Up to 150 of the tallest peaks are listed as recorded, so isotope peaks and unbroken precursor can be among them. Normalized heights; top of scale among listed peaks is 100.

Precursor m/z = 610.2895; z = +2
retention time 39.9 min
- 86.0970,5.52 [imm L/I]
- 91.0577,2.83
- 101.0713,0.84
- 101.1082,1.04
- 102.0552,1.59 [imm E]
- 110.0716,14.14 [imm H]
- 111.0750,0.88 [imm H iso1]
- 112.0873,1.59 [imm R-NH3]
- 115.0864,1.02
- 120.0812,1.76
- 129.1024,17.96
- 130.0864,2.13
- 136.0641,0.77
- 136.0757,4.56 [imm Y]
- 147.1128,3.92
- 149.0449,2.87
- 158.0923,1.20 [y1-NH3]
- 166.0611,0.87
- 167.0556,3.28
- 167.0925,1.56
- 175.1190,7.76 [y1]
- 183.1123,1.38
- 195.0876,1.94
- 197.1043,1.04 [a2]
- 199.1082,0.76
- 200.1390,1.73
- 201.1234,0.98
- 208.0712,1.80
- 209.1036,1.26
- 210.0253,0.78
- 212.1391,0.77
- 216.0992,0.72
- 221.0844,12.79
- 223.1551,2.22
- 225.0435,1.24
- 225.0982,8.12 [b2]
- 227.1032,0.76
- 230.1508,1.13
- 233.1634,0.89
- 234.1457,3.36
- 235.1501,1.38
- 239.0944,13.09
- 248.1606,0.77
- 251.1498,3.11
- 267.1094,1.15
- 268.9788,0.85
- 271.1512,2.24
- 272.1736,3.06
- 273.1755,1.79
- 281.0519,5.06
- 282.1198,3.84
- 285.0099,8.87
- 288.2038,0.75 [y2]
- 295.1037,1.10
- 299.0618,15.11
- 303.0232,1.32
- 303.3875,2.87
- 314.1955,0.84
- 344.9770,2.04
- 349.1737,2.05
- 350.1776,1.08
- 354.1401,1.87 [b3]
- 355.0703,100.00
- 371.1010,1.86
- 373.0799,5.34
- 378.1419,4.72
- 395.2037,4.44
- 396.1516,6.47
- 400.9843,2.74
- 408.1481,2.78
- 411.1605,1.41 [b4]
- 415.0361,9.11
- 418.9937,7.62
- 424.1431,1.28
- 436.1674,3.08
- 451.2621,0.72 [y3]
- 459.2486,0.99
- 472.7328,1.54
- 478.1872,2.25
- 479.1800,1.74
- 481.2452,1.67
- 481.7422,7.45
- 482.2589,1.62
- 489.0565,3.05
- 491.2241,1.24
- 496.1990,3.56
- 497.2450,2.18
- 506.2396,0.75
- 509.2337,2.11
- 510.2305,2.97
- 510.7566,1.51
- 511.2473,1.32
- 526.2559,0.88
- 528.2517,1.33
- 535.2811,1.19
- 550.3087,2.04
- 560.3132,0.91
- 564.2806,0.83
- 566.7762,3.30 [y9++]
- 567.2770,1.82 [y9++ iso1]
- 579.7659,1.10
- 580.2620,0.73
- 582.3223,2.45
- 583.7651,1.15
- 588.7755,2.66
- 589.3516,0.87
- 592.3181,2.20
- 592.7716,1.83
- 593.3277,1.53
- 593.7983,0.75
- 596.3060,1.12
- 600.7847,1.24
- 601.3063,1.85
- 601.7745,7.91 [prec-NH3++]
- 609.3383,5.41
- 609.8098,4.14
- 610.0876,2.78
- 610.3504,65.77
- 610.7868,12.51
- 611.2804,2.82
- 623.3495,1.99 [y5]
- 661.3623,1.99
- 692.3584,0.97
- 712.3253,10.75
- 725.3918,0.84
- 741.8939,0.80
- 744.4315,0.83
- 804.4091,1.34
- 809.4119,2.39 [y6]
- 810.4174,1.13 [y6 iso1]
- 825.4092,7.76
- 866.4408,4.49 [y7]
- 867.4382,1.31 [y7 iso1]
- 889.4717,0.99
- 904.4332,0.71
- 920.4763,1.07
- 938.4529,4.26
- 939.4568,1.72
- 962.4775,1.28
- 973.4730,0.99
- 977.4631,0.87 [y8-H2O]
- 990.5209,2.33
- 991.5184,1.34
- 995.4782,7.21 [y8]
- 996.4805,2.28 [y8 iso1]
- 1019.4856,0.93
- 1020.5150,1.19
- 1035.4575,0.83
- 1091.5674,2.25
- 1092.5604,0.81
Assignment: SHEGE[+57.0215]TAYIR
How sure: 75%
Next best: another sequence or form (25%)
Observed mass: 1218.564 Da

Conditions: Sample organism: Homo sapiens. Digest: trypsin. Spectra were acquired by HCD fragmentation; the instrument was Q Exactive HF.